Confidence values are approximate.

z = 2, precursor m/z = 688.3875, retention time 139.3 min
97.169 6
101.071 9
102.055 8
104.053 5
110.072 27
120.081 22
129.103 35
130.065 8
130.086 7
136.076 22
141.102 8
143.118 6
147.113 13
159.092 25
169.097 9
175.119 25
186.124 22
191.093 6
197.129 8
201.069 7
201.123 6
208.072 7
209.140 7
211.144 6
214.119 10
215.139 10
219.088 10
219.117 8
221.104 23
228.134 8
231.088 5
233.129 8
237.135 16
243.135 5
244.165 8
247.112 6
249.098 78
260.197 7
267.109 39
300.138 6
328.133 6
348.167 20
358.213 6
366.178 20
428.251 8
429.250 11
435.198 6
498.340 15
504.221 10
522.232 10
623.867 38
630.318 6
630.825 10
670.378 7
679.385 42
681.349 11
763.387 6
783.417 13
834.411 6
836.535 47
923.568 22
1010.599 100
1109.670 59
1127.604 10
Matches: {"(ac)-SHVSSPQLPLLR": "80%"}
Neutral mass: 1374.760 Da
Marked peaks: immonium Q 101.071, a1 102.055, immonium H 110.072, y1 175.119, internal HV-28 209.140, internal LP 211.144, internal HV 237.135, b2-18 249.098, b2 267.109, b3-18 348.167, b3 366.178, b4-18 435.198, y4 498.340, b5-18 522.232, y11^2 623.867, precursor-18^2 679.385, y7 836.535, y8 923.568, y9 1010.599, y10 1109.670

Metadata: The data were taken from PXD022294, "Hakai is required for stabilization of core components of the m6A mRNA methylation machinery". Organism(s): Drosophila melanogaster. Recorded for this sample: strain: S2R+; material: cells; genotype: control knockdown (lacZ dsRNA). Protease used: trypsin. Mass spectrometer Q Exactive Plus, fragmentation HCD.